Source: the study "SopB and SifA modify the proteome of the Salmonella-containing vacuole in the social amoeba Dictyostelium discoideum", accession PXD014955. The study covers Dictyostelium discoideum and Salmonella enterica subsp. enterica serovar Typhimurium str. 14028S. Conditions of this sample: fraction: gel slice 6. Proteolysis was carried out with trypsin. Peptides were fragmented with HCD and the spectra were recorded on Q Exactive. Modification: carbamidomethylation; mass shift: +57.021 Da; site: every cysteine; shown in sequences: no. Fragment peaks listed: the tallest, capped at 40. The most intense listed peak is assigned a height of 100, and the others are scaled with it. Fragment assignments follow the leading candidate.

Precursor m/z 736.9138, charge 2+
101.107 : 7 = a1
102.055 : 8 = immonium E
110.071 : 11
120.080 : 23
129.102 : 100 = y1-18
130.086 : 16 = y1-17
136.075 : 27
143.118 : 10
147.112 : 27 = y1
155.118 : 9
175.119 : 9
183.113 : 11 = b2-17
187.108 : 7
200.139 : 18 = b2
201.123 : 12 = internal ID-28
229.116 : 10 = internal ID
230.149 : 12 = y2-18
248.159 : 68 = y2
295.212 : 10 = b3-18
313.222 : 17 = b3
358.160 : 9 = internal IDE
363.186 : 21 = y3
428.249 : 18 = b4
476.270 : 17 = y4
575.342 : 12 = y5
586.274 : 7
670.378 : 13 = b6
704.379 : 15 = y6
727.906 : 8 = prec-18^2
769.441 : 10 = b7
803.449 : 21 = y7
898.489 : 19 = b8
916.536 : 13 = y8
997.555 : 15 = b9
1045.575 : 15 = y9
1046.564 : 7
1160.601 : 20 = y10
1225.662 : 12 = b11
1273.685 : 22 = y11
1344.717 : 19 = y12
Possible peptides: {"KAIDELVEVLDTK": "99%"}
Chemical formula: C65H113N15O23 | Calculated monoisotopic mass: 1471.8134 Da | Error: -0.2 ppm | Explained intensity: 84% | Cleavages seen: 12 of 12 | Protein: Elongation factor Tu, mitochondrial (tufm, Q54HB2) | Position in protein: 217-229 | Measured neutral mass: 1471.813 Da | Order taken from the database: none